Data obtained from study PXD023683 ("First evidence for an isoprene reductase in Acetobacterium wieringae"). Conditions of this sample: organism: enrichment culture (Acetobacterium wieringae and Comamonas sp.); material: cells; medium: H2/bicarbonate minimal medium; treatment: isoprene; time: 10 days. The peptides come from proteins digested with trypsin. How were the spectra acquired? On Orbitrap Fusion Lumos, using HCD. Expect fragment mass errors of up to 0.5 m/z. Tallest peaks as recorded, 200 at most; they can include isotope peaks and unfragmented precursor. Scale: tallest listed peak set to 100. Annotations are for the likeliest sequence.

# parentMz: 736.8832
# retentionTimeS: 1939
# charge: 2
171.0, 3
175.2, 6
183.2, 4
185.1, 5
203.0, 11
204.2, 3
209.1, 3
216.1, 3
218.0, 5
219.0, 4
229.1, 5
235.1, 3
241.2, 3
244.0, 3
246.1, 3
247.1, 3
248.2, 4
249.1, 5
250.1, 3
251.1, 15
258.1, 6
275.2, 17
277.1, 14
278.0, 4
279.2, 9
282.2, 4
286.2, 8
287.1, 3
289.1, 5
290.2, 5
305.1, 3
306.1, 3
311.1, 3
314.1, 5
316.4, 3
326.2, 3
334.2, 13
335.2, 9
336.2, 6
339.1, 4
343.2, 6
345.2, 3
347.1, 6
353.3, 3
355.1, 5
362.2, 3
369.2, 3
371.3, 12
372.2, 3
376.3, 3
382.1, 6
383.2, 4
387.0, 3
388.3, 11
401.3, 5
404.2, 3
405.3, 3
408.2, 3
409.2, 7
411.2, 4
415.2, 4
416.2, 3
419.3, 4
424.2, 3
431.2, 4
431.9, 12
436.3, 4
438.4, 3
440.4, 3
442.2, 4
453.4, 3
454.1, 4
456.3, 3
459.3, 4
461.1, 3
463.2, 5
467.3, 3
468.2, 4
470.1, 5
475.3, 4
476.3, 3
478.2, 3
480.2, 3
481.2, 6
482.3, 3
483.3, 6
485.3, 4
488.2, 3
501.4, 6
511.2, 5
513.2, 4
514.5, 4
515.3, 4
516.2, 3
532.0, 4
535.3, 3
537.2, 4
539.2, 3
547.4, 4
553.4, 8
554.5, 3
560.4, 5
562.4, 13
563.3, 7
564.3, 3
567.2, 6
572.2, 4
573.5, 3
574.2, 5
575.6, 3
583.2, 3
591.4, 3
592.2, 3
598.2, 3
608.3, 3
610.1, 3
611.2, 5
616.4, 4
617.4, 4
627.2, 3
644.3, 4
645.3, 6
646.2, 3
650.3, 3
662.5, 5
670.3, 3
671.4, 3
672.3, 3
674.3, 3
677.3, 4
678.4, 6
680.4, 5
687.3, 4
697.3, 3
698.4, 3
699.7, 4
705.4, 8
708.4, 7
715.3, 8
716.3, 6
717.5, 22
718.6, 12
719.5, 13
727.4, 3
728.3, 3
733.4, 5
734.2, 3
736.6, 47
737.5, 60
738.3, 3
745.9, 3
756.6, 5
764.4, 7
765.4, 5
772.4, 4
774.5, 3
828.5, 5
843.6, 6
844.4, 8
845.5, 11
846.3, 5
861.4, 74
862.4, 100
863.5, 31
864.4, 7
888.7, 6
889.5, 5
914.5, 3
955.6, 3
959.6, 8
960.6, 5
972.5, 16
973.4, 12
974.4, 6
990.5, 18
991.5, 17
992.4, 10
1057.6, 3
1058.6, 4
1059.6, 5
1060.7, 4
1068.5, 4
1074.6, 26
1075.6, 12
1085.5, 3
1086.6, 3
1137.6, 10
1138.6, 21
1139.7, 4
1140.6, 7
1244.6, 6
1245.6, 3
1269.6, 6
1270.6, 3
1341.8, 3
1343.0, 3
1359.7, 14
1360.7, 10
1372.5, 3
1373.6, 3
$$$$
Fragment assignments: 229.1 b2; 275.2 y3; 286.2 b3; 371.3 a4 or y4-NH3; 388.3 y4; 501.4 y5; 616.4 y6; 717.5 y7; 718.6 y7 isotope; 845.5 y8; 846.3 y8 isotope; 959.6 y9; 960.6 y9 isotope; 972.5 b9; 973.4 b9 isotope; 1068.5 b10-NH3; 1074.6 y10; 1075.6 y10 isotope; 1085.5 b10; 1086.6 b10 isotope; 1359.7 y13; 1360.7 y13 isotope
Best hit: IN(deam)GIDNQTDILGAK 0.99
Mods: deamidation on N2 | Molecular formula: C62H105N17O24 | Monoisotopic mass: 1471.7518 Da | Bond coverage: 11 of 13 | Neutral mass: 1471.752 Da | Order taken from the database: G12-K14